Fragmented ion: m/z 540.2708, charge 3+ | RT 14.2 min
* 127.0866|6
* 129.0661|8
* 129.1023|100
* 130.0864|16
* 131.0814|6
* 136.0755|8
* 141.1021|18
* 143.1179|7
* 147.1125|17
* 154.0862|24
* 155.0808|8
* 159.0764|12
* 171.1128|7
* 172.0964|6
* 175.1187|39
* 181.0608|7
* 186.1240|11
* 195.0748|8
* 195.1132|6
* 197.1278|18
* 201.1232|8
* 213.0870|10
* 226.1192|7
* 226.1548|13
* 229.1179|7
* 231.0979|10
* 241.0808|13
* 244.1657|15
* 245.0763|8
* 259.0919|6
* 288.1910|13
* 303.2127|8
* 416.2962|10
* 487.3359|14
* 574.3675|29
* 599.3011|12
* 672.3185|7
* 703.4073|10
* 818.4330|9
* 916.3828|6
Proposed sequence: KVEE[Carbamidomethyl]EEDESALKR
Match probability: 25%
Other contenders: KVEEE[Carbamidomethyl]EDESALKR - 25%; KVE[Carbamidomethyl]EEEDESALKR - 25%; [Carbamidomethyl]-KVEEEEDESALKR - 10%
These differ only in where the modification sits.
Precursor neutral mass: 1617.791 Da
Assignments (first sequence):
* 127.0866|6 = none
* 129.0661|8 = none
* 129.1023|100 = none
* 130.0864|16 = none
* 131.0814|6 = none
* 136.0755|8 = none
* 141.1021|18 = none
* 143.1179|7 = none
* 147.1125|17 = none
* 154.0862|24 = none
* 155.0808|8 = none
* 159.0764|12 = none
* 171.1128|7 = none
* 172.0964|6 = none
* 175.1187|39 = y1
* 181.0608|7 = none
* 186.1240|11 = none
* 195.0748|8 = none
* 195.1132|6 = none
* 197.1278|18 = none
* 201.1232|8 = none
* 213.0870|10 = none
* 226.1192|7 = none
* 226.1548|13 = none
* 229.1179|7 = none
* 231.0979|10 = none
* 241.0808|13 = none
* 244.1657|15 = none
* 245.0763|8 = none
* 259.0919|6 = none
* 288.1910|13 = none
* 303.2127|8 = y2
* 416.2962|10 = y3
* 487.3359|14 = y4
* 574.3675|29 = y5
* 599.3011|12 = none
* 672.3185|7 = b5
* 703.4073|10 = y6
* 818.4330|9 = y7
* 916.3828|6 = b7

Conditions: Taxonomy: Homo sapiens. Conditions of this sample: run type: fraction series; strain: 143B osteosarcoma-derived cybrid; genotype: lacking mitochondrial MT-CO1 (Cox1); extract: blue-native gel slice, in-gel tryptic digest; fraction: 30. Digested with trypsin. Fragmentation by HCD; spectra measured on Q Exactive.